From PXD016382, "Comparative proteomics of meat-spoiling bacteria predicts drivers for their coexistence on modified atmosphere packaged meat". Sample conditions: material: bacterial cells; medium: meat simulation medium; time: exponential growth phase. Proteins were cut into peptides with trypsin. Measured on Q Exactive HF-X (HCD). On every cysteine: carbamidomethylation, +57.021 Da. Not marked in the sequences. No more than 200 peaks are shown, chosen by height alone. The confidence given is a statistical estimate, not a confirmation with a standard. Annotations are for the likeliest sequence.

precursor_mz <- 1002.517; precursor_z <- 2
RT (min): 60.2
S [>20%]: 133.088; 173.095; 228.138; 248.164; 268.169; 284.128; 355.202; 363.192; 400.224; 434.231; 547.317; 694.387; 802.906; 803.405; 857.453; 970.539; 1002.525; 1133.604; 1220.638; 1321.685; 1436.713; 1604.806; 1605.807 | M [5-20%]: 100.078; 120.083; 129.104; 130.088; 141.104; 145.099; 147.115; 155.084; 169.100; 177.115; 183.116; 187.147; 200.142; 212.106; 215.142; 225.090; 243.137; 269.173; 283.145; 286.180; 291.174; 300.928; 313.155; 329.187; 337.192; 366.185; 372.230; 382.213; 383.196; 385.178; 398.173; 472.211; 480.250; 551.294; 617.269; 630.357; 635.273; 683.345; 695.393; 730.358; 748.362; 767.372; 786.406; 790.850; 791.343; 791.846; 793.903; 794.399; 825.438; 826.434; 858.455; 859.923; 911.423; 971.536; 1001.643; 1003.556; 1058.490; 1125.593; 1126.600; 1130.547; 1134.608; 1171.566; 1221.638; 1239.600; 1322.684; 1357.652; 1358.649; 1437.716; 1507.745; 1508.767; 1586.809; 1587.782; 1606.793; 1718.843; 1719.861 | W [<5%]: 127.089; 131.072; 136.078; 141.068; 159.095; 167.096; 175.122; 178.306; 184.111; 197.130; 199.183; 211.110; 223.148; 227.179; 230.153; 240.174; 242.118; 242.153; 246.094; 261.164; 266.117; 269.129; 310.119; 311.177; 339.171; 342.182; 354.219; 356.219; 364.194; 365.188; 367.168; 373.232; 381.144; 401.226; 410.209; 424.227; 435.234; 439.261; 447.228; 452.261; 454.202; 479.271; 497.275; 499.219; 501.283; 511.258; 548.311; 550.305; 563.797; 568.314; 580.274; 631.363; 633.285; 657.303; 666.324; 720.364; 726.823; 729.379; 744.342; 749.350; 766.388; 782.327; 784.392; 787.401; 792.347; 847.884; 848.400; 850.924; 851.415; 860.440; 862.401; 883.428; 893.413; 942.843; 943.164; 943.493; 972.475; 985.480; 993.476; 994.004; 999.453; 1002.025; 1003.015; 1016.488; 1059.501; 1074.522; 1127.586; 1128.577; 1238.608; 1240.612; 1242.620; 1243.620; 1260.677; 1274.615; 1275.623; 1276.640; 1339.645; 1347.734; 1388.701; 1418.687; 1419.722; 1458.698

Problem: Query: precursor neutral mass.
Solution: Neutral mass = 2 × (m/z − 1.00728) = 2003.019 Da.

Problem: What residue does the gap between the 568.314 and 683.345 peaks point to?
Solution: For a gap of 115.031, the match is aspartate (D), with residue mass 115.027.

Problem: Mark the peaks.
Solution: 147.115 is y1+, 248.164 is y2+, 363.192 is y3+, 434.231 is y4+, 547.317 is y5+, 694.387 is y6+, 857.453 is y7+, 970.539 is y8+, 1133.604 is y9+, 1220.638 is y10+, 1321.685 is y11+, 1436.713 is y12+, 1507.745 is y13+, 1604.806 is y14+, 802.906 is y14++, 1718.843 is y15+, 859.923 is y15++, 173.095 is b2+, 286.180 is b3+, 400.224 is b4+, 497.275 is b5+, 568.314 is b6+, 683.345 is b7+, 784.392 is b8+, 129.104 is y1-H2O+, 130.088 is y1-NH3+, 230.153 is y2-H2O+, 1586.809 is y14-H2O+, 1587.782 is y14-NH3+, 793.903 is y14-H2O++, 850.924 is y15-H2O++, 851.415 is y15-NH3++, 155.084 is b2-H2O+, 268.169 is b3-H2O+, 382.213 is b4-H2O+, 383.196 is b4-NH3+, 479.271 is b5-H2O+, 480.250 is b5-NH3+, 550.305 is b6-H2O+, 551.294 is b6-NH3+, 666.324 is b7-NH3+, 766.388 is b8-H2O+, 767.372 is b8-NH3+, 1016.488 is b10-H2O+, 1130.547 is b11-NH3+, 145.099 is a2+, 372.230 is a4+, 994.004 is prec-NH3++, 141.104 is internal PA-CO, 169.100 is internal PA, 184.111 is internal NP-CO, 187.147 is internal TL-CO, 197.130 is internal TL-H2O, 200.142 is internal LN-CO, 212.106 is internal NP, 215.142 is internal TL, 228.138 is internal LN, 261.164 is internal FL, 283.145 is internal NPA, 284.128 is internal PAD, 311.177 is internal TLN-H2O, 329.187 is internal TLN, 364.194 is internal SYL, 385.178 is internal PADT, 398.173 is internal NPAD, 424.227 is internal LYF, 447.228 is internal FLAD, 472.211 is internal PADTS, 635.273 is internal PADTSY, 120.083 is F immonium, 136.078 is Y immonium, 269.173 is b3-H2O+ isotope, 373.232 is a4+ isotope, 401.226 is b4+ isotope, 435.234 is y4+ isotope, 695.393 is y6+ isotope, 794.399 is y14-H2O++ isotope, 803.405 is y14++ isotope, 858.455 is y7+ isotope, 971.536 is y8+ isotope, 1134.608 is y9+ isotope, 1221.638 is y10+ isotope, 1322.684 is y11+ isotope, 1437.716 is y12+ isotope, 1605.807 is y14+ isotope, 1719.861 is y15+ isotope

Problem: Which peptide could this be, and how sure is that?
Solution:
1. ATLNPADTSYLYFLADTK, confident, 99%

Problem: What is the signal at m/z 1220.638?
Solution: For m/z 1220.638, the assignment is y10+: the last 10 residues (SYLYFLADTK), charge 1+.

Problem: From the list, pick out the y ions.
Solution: y1, y2, y3, y4, y5, y6, y7, y8, y9, y10, y11, y12, y13, y14 and y15.

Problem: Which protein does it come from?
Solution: Endolytic murein transglycosylase (mltG, A0A7Z8CXL3, Carnobacterium divergens), residues 344 to 361.

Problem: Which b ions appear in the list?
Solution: b2, b3, b4, b5, b6, b7 and b8.